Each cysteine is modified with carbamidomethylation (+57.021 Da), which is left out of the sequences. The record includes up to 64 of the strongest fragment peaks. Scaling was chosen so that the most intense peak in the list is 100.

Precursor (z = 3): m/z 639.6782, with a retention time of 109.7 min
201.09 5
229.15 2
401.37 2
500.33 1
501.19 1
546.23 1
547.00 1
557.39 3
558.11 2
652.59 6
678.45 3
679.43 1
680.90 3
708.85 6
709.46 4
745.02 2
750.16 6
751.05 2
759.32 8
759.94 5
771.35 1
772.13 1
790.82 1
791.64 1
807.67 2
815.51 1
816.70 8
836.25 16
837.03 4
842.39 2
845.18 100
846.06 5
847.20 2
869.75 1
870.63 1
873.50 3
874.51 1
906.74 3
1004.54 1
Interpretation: DLGNTLVIVEHDHDVIK
Chance of being right: 90%
Elemental formula: C84H137N23O28 | Bond coverage: 5 of 16
Peak assignments:
845.18  y(15)++
836.25  y(15)-H2O++
816.70  y(14)++
759.32  y(13)++
652.59  y(11)++
708.85  y(12)++
201.09  a(2)
807.67  y(14)-H2O++

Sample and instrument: The sample was digested using trypsin. The data were collected using CID fragmentation. Fragment m/z values are accurate only to about 0.5.